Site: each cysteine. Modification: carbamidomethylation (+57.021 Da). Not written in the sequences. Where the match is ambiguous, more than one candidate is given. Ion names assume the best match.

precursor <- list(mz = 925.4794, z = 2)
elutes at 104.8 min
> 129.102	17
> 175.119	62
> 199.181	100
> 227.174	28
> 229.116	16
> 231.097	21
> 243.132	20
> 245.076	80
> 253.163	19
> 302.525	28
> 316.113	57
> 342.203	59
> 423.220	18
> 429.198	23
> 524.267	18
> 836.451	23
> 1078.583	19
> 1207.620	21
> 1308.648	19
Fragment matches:
m/z 423.22: y3+
m/z 524.27: y4+
m/z 836.45: y7+
m/z 1078.58: y9+
m/z 1207.62: y10+
m/z 1308.65: y11+
m/z 227.17: b2+
m/z 342.20: b3+
m/z 129.10: y1-H2O+
m/z 199.18: a2+
m/z 229.12: int. LD
m/z 231.10: int. TE
m/z 243.13: int. EL
m/z 245.08: int. DE
m/z 316.11: int. DEA
m/z 429.20: int. LDEA
Suggested sequence: ILDEATELEAQITEFK
Probability: 99%
Mods: none; Elemental formula: C82H132N18O30; Intensity explained: 83%; Bond coverage: 8 of 15; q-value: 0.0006

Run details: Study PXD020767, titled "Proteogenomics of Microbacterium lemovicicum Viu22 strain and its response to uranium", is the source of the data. Organism(s): Microbacterium sp. LEw-1055. The sample: strain: Viu22. The peptides result from digestion with trypsin. MS/MS acquired on Q Exactive HF.